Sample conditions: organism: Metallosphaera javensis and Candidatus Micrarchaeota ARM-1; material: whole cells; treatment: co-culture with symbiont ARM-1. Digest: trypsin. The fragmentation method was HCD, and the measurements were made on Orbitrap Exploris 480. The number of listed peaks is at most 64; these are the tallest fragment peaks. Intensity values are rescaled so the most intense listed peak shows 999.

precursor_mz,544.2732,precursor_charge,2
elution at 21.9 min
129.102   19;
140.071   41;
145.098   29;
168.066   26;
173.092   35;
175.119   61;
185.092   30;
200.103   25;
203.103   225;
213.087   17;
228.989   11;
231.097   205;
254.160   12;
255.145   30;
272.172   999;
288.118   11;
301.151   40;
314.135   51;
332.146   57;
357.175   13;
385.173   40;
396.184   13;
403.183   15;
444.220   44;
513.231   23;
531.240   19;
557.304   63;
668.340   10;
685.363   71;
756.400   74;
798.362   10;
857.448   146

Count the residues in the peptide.
10 amino acid residues.

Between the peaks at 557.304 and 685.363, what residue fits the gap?
Peak-to-peak difference 128.059; matches glutamine (Q), residue mass 128.059.

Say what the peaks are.
175.119 = y1 +R, 272.172 = y2 +P, 444.220 = y4 +GD, 557.304 = y5 +I, 685.363 = y6 +Q, 756.400 = y7 +A, 857.448 = y8 +T, 231.097 = b2 +TE, 332.146 = b3 +T, 403.183 = b4 +A, 531.240 = b5 +Q, 254.160 = y2-H2O, 255.145 = y2-NH3, 668.340 = y6-NH3, 213.087 = b2-H2O, 314.135 = b3-H2O, 385.173 = b4-H2O, 513.231 = b5-H2O, 798.362 = b8-H2O, 203.103 = a2, 145.098 = internal TA-CO, 173.092 = internal TA, 200.103 = internal AQ, 301.151 = internal TAQ

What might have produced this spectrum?
TETAQIGDPR
Probability: 99%
Alternative assignments: none

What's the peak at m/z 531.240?
Ion: b5. m/z: 531.240. Corresponds to the first 5 residues (TETAQ), charge 1+.

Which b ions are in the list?
b2, b3, b4 and b5.

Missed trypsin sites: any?
No site was missed.

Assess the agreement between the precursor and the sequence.
By calculation the m/z is 544.2726, which means an error of +1.2 ppm.